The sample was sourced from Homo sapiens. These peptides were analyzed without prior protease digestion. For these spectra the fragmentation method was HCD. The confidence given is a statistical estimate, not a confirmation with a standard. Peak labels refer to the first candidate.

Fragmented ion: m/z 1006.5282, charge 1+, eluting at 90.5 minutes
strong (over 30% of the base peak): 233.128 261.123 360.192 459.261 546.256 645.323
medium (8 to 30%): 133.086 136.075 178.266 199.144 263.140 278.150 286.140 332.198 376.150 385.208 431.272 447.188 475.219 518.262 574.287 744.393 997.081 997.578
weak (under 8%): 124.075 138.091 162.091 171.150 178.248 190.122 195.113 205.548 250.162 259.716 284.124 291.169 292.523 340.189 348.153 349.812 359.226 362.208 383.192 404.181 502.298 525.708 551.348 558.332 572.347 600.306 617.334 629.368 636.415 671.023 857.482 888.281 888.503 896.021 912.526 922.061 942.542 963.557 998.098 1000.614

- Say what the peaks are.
  Y immonium: 136.08
y2+: 263.14
ADP internal: 284.12
b3+: 286.14
PYV internal: 360.19
y3+: 362.21
DPY internal: 376.15
b4+: 383.19
ADPY internal: 447.19
PYVV internal: 459.26
DPYV internal: 475.22
a5+: 518.26
b5+: 546.26
PYVVI internal: 572.35
b6+: 645.32
b7+: 744.39
b8+: 857.48

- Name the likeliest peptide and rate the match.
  {"VADPYVVIM": "99%"}

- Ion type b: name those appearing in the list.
  b3, b4, b5, b6, b7 and b8.